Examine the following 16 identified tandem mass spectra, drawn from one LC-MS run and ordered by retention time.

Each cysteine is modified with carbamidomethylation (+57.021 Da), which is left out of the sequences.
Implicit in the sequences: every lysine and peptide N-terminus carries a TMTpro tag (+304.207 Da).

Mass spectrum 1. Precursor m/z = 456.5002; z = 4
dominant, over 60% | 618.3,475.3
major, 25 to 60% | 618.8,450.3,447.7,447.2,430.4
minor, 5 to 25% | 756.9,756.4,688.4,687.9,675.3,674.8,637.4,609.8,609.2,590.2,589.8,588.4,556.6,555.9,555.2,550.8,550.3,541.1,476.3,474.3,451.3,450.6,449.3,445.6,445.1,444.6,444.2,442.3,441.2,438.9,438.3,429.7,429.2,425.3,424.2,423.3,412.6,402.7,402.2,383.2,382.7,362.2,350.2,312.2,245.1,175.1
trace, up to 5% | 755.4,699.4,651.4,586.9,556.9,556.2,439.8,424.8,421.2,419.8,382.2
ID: GLIGNRPCTTHHR
Confidence: 99%
Share of listed intensity explained: 40%
Organism: Streptomyces formicae
Peak identities: 618.3 = y10++ | 475.3 = b2 | 447.2 = a2 | 449.3 = y3 | 550.3 = y4 | 674.8 = y11++ | 312.2 = y2 | 756.4 = b11++ | 175.1 = y1 | 687.9 = b10++ | 362.2 = b1 | 589.8 = y9++ | 588.4 = b3 | 476.3 = b2 iso1 | 637.4 = b9++ | 651.4 = y5 | 586.9 = b8++

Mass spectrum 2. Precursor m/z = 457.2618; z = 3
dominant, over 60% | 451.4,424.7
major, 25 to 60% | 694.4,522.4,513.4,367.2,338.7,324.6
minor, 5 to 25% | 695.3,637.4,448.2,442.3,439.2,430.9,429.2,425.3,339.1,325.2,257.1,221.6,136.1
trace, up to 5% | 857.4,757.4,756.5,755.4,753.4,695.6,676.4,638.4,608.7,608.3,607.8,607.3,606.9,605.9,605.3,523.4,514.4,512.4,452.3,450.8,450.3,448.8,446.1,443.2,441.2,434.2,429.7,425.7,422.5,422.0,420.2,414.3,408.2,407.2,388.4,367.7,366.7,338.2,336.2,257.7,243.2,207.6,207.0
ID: HAYGN(deam)AK
Confidence: 99%
Share of listed intensity explained: 71%
Organism: Streptomyces formicae
Peak identities: 424.7 = b5++ | 451.4 = y1 | 694.4 = y4 | 522.4 = y2 | 338.7 = b3++ | 513.4 = b2 | 367.2 = b4++ | 442.3 = b1 | 637.4 = y3 | 257.1 = b2++ | 429.2 = y5++ | 221.6 = b1++ | 695.3 = y4 iso1 | 136.1 = Y immonium | 676.4 = b3 | 523.4 = y2 iso1 | 514.4 = b2 iso1 | 443.2 = b1 iso1 | 638.4 = y3 iso1 | 452.3 = y1 iso1 | 857.4 = y5 | 414.3 = a1

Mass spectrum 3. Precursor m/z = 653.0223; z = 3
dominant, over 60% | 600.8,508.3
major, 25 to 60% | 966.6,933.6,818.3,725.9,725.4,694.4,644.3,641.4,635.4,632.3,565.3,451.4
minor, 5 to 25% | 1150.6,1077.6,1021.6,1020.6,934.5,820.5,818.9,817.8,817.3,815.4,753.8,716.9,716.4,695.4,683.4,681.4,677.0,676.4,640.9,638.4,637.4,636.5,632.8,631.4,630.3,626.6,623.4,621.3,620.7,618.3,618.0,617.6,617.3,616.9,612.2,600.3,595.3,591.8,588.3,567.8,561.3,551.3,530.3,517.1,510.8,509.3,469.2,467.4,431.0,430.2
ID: VM(ox)TPALSGGEGEGK
Confidence: 99%
Share of listed intensity explained: 41%
Organism: Streptomyces formicae
Peak identities: 508.3 = y2 | 725.4 = b12++ | 632.3 = b10++ | 694.4 = y4 | 933.6 = b6 | 451.4 = y1 | 637.4 = y3 | 623.4 = b10-H2O++ | 820.5 = b5 | 1020.6 = b7 | 753.8 = b13++ | 551.3 = b2 | 695.4 = y4 iso1 | 509.3 = y2 iso1 | 567.8 = b9++ | 934.5 = b6 iso1 | 716.4 = b12-H2O++ | 510.8 = b7++ | 530.3 = b8-H2O++ | 1077.6 = b8 | 638.4 = y3 iso1 | 469.2 = y7++ | 1021.6 = b7 iso1

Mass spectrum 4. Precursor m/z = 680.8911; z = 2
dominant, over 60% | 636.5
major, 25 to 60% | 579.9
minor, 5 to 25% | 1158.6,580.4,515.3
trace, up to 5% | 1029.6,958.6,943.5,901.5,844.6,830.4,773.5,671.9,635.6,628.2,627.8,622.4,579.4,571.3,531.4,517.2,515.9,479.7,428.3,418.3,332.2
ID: ILNQAGGAEIA
Confidence: 90%
Share of listed intensity explained: 19%
Organism: Streptomyces formicae
Peak identities: 515.3 = b8++ | 1158.6 = b9 | 844.6 = b5 | 1029.6 = b8 | 671.9 = p-H2O++ | 531.4 = b2 | 418.3 = b1 | 901.5 = b6 | 773.5 = b4 | 958.6 = b7 | 332.2 = y3

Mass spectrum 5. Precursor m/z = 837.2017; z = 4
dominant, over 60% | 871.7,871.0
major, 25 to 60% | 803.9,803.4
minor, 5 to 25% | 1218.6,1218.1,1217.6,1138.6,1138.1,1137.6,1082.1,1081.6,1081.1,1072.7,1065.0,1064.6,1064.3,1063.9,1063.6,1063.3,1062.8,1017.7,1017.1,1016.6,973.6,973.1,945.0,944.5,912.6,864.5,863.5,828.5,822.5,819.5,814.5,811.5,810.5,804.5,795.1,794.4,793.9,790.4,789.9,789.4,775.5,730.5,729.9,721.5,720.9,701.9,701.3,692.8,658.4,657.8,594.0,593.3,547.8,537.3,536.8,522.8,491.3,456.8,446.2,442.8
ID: VLSNGHCLESGFPGPGEVLVNKPSSR
Confidence: 90%
Share of listed intensity explained: 39%
Organism: Streptomyces formicae
Peak identities: 871.0 = y14++ | 803.4 = b12++ | 657.8 = b9++ | 536.8 = b7++ | 1016.6 = y17++ | 729.9 = b11++ | 1081.1 = y18++ | 1138.1 = y19++ | 593.3 = b8++ | 1218.1 = y20++ | 973.1 = y16++ | 456.8 = b6++ | 1062.8 = b18-H2O++ | 775.5 = b5 | 944.5 = y15++ | 701.3 = b10++ or b4-NH3 | 822.5 = y13++ | 912.6 = b6 | 446.2 = y4

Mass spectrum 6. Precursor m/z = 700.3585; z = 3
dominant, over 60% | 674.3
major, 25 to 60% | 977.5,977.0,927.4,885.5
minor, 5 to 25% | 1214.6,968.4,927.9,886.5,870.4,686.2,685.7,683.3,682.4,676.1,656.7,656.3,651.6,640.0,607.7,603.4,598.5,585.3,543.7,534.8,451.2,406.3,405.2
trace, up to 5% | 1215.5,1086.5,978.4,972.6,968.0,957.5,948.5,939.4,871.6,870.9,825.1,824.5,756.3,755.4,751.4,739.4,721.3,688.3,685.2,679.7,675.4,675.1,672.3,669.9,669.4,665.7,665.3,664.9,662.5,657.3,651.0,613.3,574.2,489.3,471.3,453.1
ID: WTYDSEQPLSTQLVQ
Confidence: 90%
Share of listed intensity explained: 27%
Organism: Streptomyces formicae
Peak identities: 977.0 = b14++ | 927.4 = b13++ | 885.5 = y8 | 1214.6 = b7 | 656.3 = b8++ | 886.5 = y8 iso1 | 870.4 = b4 | 957.5 = b5 | 1086.5 = b6 | 755.4 = b3 | 1215.5 = b7 iso1

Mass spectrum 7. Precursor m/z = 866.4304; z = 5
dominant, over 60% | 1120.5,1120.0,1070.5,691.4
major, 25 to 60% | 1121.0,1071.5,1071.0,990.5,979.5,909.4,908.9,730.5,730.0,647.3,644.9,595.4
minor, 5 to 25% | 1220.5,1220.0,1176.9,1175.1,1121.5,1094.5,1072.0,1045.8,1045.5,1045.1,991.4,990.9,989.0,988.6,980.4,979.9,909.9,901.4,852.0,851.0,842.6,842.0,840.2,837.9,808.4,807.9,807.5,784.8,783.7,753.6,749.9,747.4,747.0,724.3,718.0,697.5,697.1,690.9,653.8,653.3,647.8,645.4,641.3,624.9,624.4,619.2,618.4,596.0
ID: FIAVHPYGVPLDSTSSIVCYPNYENPANTCRPDLR picked at isotope +1
Confidence: 85%
Share of listed intensity explained: 31%
Organism: Streptomyces formicae
Peak identities: 1120.0 = y18++ | 1070.5 = y17++ | 908.9 = y15++ | 990.5 = y16++ | 595.4 = b8++ | 644.9 = b9++ | 618.4 = b3-H2O | 807.5 = b12++ | 1045.1 = b17++ | 988.6 = b16++ | 1176.9 = y19++ | 1220.5 = y20++ | 851.0 = b13++ | 1094.5 = b18++

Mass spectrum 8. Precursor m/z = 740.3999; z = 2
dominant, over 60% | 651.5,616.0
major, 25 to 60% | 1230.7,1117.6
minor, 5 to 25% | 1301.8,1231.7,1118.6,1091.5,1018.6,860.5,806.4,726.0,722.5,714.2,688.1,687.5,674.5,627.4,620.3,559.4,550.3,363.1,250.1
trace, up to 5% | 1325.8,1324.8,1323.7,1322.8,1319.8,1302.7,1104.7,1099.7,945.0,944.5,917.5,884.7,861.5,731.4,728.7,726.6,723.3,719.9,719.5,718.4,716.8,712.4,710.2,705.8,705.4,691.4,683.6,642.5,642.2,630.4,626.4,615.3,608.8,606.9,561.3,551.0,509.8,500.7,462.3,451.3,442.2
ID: QQLWGTVLAC
Confidence: 99%
Share of listed intensity explained: 34%
Organism: Streptomyces formicae
Peak identities: 1117.6 = b7 | 1230.7 = b8 | 363.1 = y3 | 860.5 = b4 | 1301.8 = b9 | 620.3 = y6 | 250.1 = y2 | 674.5 = b3 | 1118.6 = b7 iso1 | 1018.6 = b6 | 806.4 = y7 | 1231.7 = b8 iso1 | 462.3 = y4 | 731.4 = p-H2O++ | 917.5 = b5 | 861.5 = b4 iso1 | 1302.7 = b9 iso1 | 561.3 = b2 | 1099.7 = b7-H2O

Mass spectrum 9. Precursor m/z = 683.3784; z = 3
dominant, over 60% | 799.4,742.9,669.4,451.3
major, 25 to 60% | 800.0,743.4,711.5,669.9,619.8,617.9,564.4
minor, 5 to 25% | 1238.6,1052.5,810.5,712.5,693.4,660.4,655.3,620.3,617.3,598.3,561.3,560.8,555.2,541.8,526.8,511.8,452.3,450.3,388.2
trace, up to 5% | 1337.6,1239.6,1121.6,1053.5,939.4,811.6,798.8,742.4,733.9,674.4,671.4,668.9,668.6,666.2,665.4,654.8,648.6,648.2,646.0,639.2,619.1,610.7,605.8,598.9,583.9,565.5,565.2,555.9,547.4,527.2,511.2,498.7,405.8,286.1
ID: SYPDDGLGEVFLK
Confidence: 99%
Share of listed intensity explained: 64%
Peak identities: 451.3 = y1 | 669.4 = b10++ | 742.9 = b11++ | 799.4 = b12++ | 711.5 = y3 | 564.4 = y2 | 619.8 = b9++ | 555.2 = b2 or b8++ | 712.5 = y3 iso1 | 1052.5 = b7 | 526.8 = b7++ | 452.3 = y1 iso1 | 1238.6 = b9 | 693.4 = y3-H2O | 810.5 = y4 | 660.4 = b10-H2O++ | 498.7 = y6++ | 1053.5 = b7 iso1 | 1337.6 = b10 | 405.8 = y4++ | 939.4 = b6 | 1239.6 = b9 iso1 | 733.9 = b11-H2O++ | 811.6 = y4 iso1 | 583.9 = y8++ | 547.4 = y2-NH3

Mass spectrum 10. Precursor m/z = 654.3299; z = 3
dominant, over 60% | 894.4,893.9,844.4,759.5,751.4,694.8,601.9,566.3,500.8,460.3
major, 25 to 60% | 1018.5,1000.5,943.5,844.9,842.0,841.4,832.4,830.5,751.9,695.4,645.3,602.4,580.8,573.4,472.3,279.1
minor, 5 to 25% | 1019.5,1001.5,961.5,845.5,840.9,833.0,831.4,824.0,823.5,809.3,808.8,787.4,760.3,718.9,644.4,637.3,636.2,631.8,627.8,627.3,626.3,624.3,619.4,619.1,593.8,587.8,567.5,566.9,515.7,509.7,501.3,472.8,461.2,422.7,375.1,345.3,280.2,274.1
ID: N(deam)GFYGVGMADALDAVR
Confidence: 95%
Share of listed intensity explained: 57%
Organism: Streptomyces formicae
Peak identities: 893.9 = b15++ | 844.4 = b5 or b14++ | 694.8 = b11++ | 751.4 = b12++ | 460.3 = y4 | 601.9 = b9++ | 759.5 = y7 | 566.3 = b8++ | 943.5 = b6 | 573.4 = y5 | 830.5 = y8 | 1000.5 = b7 | 1018.5 = y10 | 961.5 = y9 | 760.3 = y7 iso1 | 461.2 = y4 iso1 | 787.4 = b4 | 274.1 = y2 | 509.7 = y10++ | 624.3 = b3 | 644.4 = y6 | 587.8 = y12++ | 1001.5 = b7 iso1 | 831.4 = y8 iso1 | 345.3 = y3 | 1019.5 = y10 iso1

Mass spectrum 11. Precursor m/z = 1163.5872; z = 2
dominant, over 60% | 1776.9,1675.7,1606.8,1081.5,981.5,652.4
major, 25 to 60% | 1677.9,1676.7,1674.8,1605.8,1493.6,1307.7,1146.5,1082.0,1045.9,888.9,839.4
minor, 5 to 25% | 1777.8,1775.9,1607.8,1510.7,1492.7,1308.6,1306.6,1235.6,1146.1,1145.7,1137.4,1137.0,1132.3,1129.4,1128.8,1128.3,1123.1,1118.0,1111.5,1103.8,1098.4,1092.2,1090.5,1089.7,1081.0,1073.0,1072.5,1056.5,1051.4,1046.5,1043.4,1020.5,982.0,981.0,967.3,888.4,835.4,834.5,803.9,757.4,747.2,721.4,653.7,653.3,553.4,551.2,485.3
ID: TFVPGQDDAAWLAVNAEAF
Confidence: 90%
Share of listed intensity explained: 21%
Organism: Streptomyces formicae
Peak identities: 652.4 = b3 | 1146.5 = b8-H2O | 1605.8 = b12 | 1674.8 = y16 | 653.3 = b3 iso1 | 1775.9 = b14 | 1492.7 = b11 | 1306.6 = b10 | 721.4 = a4 or y7 | 553.4 = b2 | 551.2 = y5 | 834.5 = y8 | 1020.5 = y9 | 1235.6 = b9

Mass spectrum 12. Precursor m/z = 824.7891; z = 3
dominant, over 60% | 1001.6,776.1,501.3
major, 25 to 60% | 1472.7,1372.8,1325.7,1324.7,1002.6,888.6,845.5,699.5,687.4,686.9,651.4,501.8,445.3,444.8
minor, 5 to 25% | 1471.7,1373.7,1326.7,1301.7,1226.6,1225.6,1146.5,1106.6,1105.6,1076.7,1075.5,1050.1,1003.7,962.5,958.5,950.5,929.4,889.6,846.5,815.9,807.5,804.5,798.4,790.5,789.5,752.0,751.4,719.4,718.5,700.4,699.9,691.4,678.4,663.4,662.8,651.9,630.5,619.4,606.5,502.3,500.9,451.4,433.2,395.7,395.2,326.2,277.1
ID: SAVGVAVLPLDAPVEVEFQVE
Confidence: 90%
Share of listed intensity explained: 39%
Organism: Streptomyces formicae
Peak identities: 1001.6 = b8 | 501.3 = b8++ | 444.8 = b7++ | 651.4 = y5 | 1002.6 = b8 iso1 | 888.6 = b7 | 699.5 = b12++ | 445.3 = b2-H2O | 395.2 = b6++ | 1471.7 = y13 | 1075.5 = y9 | 789.5 = b6 | 889.6 = b7 iso1 | 619.4 = b4 | 790.5 = b6 iso1 | 606.5 = b10++ | 1050.1 = b18++ | 718.5 = b5 | 1146.5 = y10

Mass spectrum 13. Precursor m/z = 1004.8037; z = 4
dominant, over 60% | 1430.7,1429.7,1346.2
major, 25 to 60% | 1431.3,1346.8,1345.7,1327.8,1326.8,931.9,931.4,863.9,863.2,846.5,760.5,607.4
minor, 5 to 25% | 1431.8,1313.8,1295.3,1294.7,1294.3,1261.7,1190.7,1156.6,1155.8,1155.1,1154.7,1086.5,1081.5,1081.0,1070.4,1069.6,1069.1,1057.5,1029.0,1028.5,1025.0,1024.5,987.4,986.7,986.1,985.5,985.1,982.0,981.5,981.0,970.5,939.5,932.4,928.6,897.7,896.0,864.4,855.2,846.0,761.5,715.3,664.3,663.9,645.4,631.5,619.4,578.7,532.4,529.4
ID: AAVVDPEAVGLPLTAFISVKPFDPSAPDDIAER
Confidence: 90%
Share of listed intensity explained: 44%
Organism: Streptomyces formicae
Peak identities: 1346.2 = y22++ | 1429.7 = y13 | 1430.7 = y13 iso1 | 607.4 = b10++ | 1326.8 = b11 | 1327.8 = b11 iso1 | 760.5 = b5 | 1070.4 = y10 | 1154.7 = y18++ | 1294.7 = b20++ | 1025.0 = y16++ | 985.1 = b17++ | 645.4 = b4 | 761.5 = b5 iso1 | 1028.5 = b18++ | 928.6 = b16++ | 987.4 = y25+++ | 1057.5 = b8 | 1086.5 = y28+++ | 897.7 = y22+++ | 1081.5 = y17++ | 855.2 = b15++

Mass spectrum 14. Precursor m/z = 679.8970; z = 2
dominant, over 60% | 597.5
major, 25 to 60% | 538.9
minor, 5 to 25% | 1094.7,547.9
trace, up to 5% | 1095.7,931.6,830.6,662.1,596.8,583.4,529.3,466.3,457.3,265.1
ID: IEVALTYVF
Confidence: 90%
Share of listed intensity explained: 8%
Organism: Streptomyces formicae
Peak identities: 1094.7 = b7 | 931.6 = b6 | 830.6 = b5 | 265.1 = y2 | 1095.7 = b7 iso1

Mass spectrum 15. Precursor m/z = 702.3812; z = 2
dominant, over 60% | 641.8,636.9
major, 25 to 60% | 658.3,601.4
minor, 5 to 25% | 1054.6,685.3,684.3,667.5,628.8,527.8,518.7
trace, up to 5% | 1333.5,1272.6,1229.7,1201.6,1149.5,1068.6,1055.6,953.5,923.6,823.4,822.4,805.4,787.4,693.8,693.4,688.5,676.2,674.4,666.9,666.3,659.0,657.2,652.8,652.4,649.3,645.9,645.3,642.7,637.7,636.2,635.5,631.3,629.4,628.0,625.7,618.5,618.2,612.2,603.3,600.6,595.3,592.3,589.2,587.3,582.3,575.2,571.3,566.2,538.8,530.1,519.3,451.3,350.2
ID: ALEGFTMFAL
Confidence: 85%
Share of listed intensity explained: 6%
Peak identities: 1054.6 = b7 | 693.4 = p-H2O++ | 822.4 = b5 | 350.2 = y3 | 923.6 = b6 | 582.3 = y5 | 1055.6 = b7 iso1 | 823.4 = b5 iso1

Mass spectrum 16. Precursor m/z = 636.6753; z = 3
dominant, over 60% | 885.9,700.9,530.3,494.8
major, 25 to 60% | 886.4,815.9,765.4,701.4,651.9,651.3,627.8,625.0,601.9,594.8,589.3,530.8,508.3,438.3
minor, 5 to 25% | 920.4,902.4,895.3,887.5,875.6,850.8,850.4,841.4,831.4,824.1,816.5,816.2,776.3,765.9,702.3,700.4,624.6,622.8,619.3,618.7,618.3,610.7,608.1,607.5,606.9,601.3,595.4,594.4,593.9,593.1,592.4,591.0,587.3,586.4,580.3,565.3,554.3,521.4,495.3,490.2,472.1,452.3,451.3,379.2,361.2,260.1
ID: DDVAAVLAELVETSAT
Confidence: 90%
Share of listed intensity explained: 29%
Organism: Streptomyces formicae
Peak identities: 700.9 = b11++ | 530.3 = b8++ | 765.4 = b12++ | 651.3 = b10++ | 594.8 = b9++ | 815.9 = b13++ | 508.3 = y5 | 875.6 = b6 | 361.2 = y4-H2O | 490.2 = y5-H2O | 920.4 = y9 | 895.3 = b15++ | 260.1 = y3-H2O | 379.2 = y4

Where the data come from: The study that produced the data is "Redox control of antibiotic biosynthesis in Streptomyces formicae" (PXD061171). This one is from Streptomyces formicae. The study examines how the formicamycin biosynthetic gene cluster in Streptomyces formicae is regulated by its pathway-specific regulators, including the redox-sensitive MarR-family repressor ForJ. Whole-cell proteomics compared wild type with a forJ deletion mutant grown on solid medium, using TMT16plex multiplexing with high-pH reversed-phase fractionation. Recorded for this sample: material: whole-cell biomass; medium: SFM agar; time: 5 days growth. Enzyme: trypsin. Which instrument and fragmentation? Orbitrap Eclipse and CID. Expect fragment mass errors of up to 0.5 m/z.